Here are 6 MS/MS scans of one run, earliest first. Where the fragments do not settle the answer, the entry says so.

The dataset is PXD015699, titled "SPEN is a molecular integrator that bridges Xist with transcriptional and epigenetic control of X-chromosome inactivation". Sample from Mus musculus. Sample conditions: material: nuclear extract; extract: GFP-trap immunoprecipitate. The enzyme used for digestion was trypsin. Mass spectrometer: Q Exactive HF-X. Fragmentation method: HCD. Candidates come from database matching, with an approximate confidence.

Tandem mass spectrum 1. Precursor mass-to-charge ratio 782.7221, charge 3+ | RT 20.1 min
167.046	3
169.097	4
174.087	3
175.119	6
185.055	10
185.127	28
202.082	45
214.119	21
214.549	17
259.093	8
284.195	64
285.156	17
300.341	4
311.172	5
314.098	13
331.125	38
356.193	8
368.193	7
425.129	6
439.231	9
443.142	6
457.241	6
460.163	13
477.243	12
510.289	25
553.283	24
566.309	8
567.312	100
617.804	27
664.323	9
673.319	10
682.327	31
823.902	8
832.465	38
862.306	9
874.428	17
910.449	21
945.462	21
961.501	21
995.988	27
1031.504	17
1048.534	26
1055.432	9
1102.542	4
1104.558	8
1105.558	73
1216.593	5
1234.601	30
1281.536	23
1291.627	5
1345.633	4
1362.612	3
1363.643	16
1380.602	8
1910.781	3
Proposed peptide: AAAAATAATKGNGGGSGRVGAGDSSGAR
Probability correct: 90%
Could also be: none found
Intensity explained: 18%; Bond coverage: 9 of 27
Peaks accounted for: 175.119 (y(1)), 214.119 (b(3)), 285.156 (b(4)), 356.193 (b(5)), 439.231 (b(6)-H2O), 457.241 (b(6)), 477.243 (y(5)), 823.902 (y(19)++), 874.428 (y(20)++), 945.462 (y(22)++), 995.988 (y(23)++), 1031.504 (y(24)++), 1102.542 (y(26)++)

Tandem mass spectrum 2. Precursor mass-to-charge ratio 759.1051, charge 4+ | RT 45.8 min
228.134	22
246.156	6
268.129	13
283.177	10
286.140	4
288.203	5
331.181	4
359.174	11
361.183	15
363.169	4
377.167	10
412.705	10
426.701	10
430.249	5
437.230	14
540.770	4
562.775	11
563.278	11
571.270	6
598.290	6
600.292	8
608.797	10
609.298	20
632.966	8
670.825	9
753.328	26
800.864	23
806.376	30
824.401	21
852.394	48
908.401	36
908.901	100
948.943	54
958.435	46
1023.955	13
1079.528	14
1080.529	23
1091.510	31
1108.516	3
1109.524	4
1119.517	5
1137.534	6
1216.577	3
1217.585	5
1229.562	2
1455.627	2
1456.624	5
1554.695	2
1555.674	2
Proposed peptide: EGTGRDHVPSTPTSPFGDSMESSTELRR
Probability correct: 60%
Could also be: none found
Peaks accounted for: 268.129 (int(PST-H2O)), 286.140 (int(PST)), 377.167 (b(7)++), 426.701 (b(8)++), 571.270 (int(PSTPTS)), 598.290 (y(10)++), 632.966 (y(17)+++), 753.328 (b(7)), 806.376 (y(14)++), 824.401 (a(8)), 852.394 (b(8)), 948.943 (y(17)++), 1091.510 (y(20)++), 1119.517 (b(11)-H2O), 1137.534 (b(11)), 1216.577 (b(12)-H2O)

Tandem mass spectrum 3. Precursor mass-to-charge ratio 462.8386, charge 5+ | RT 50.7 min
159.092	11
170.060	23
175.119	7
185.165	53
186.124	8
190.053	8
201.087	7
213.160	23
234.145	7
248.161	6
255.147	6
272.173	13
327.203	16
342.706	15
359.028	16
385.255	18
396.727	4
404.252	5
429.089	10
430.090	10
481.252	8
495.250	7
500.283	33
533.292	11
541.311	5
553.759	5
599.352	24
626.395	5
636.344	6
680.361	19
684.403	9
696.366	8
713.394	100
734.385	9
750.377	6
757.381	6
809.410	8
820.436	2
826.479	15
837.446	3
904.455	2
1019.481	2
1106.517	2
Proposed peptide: WLLRGQDHVVSDFSEHGSLK
Probability correct: 90%
Could also be: none found
Intensity explained: 14%; Bond coverage: 6 of 19
Peaks accounted for: 159.092 (imm. W), 272.173 (a(2)), 385.255 (a(3)), 404.252 (y(4)), 495.250 (b(8)-NH3++), 541.311 (y(5)), 553.759 (y(10)++), 757.381 (y(7)), 904.455 (y(8)), 1019.481 (y(9)), 1106.517 (y(10))
Further peaks fit a co-eluting peptide: VLNVDIPR (2+, m/z 463.28): 175.119 (y(1)), 213.160 (b(2)), 327.203 (b(3)), 500.283 (y(4)), 599.352 (y(5)), 713.394 (y(6)), 826.479 (y(7))

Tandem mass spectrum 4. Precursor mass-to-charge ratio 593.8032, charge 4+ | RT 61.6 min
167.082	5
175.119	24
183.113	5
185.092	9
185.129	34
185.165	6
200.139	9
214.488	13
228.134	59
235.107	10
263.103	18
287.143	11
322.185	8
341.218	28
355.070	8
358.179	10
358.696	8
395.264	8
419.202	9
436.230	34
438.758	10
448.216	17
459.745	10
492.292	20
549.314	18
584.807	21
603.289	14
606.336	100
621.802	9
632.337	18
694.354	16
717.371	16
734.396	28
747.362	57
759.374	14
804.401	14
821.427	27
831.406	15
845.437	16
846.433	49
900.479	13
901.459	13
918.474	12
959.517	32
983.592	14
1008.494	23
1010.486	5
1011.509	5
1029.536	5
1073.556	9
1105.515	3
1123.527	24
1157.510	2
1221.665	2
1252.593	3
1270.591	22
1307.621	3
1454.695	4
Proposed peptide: ALFDYDKTKDSGLPSQGLNFR
Probability correct: 90%
Could also be: none found
Intensity explained: 36%; Bond coverage: 9 of 20
Peaks accounted for: 175.119 (y(1)), 185.129 (b(2)), 322.185 (y(2)), 419.202 (y(3)-NH3), 436.230 (y(3)), 459.745 (y(8)++), 549.314 (y(4)), 606.336 (y(5)), 717.371 (y(6)-NH3), 734.396 (y(6)), 804.401 (y(7)-NH3), 821.427 (y(7)), 900.479 (y(8)-H2O), 901.459 (y(8)-NH3), 918.474 (y(8))
Further peaks fit a co-eluting peptide: INLVDLAGSER (2+, m/z 593.82): 228.134 (b(2)), 341.218 (b(3)), 448.216 (y(4)), 632.337 (y(6)), 747.362 (y(7)), 846.433 (y(8)), 959.517 (y(9)), 1073.556 (y(10))

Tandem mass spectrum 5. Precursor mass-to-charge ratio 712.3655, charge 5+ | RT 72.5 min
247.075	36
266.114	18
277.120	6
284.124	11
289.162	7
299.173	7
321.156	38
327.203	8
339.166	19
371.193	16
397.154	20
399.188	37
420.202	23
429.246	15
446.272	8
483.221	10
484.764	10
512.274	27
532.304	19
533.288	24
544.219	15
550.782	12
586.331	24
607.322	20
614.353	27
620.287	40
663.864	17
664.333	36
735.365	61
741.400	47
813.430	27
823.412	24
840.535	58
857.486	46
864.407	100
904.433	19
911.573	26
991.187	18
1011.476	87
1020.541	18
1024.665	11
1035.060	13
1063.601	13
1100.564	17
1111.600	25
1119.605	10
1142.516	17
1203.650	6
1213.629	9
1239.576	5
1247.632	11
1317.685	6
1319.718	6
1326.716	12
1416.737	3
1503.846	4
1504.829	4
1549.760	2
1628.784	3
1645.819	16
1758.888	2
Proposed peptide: DMLNIPSSASHSLHPVLLPSDVFDQPQSVGNKK
Probability correct: 90%
Could also be: none found
Intensity explained: 17%; Bond coverage: 8 of 32
Peaks accounted for: 247.075 (b(2)), 429.246 (y(8)++), 446.272 (y(4)), 484.764 (y(9)-NH3++), 550.782 (y(10)++), 823.412 (y(15)++), 857.486 (y(8)), 991.187 (y(28)+++), 1100.564 (y(10)), 1247.632 (y(11)), 1628.784 (y(15)-NH3), 1645.819 (y(15)), 1758.888 (y(16))
Further peaks fit a co-eluting peptide: EGPMFEAMIMNR (2+, m/z 713.32): 284.124 (b(3)), 289.162 (y(2)), 420.202 (y(3)), 533.288 (y(4)), 735.365 (y(6)), 864.407 (y(7)), 1011.476 (y(8)), 1142.516 (y(9)), 1239.576 (y(10))

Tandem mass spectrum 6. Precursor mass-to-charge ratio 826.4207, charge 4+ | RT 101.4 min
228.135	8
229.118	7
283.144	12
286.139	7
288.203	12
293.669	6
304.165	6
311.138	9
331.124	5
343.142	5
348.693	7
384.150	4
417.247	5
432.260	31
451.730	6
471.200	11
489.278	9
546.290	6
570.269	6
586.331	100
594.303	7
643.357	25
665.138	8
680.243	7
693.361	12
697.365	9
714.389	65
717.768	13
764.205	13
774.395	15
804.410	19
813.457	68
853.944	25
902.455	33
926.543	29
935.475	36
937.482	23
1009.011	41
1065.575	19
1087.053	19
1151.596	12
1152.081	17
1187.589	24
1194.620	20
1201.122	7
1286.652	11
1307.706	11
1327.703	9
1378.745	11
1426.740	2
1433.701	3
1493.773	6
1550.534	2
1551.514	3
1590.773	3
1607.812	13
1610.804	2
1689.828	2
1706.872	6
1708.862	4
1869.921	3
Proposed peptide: KGFVPNMQVEGVFYVNDALEKLMFEELR
Probability correct: 99%
Could also be: none found
Intensity explained: 56%; Bond coverage: 20 of 27
Peaks accounted for: 228.135 (int(QV)), 229.118 (int(VE)), 283.144 (int(FY-CO)), 286.139 (int(VEG)), 288.203 (y(2)), 304.165 (int(GFV)), 311.138 (int(FY)), 343.142 (int(PNM)), 417.247 (y(3)), 432.260 (b(4)), 451.730 (b(8)++), 471.200 (int(PNMQ)), 546.290 (y(4)), 570.269 (int(PNMQV)), 594.303 (b(11)++), 643.357 (b(6)), 693.361 (y(5)), 774.395 (b(7)), 804.410 (y(13)++), 853.944 (y(14)++), 902.455 (b(8)), 935.475 (y(15)++), 937.482 (y(7)), 1009.011 (y(16)++), 1065.575 (y(8)), 1087.053 (y(18)++), 1187.589 (b(11)), 1194.620 (y(9)), 1201.122 (y(20)++), 1286.652 (b(12)), 1307.706 (y(10)), 1378.745 (y(11)), 1493.773 (y(12)), 1590.773 (y(13)-NH3), 1607.812 (y(13)), 1706.872 (y(14))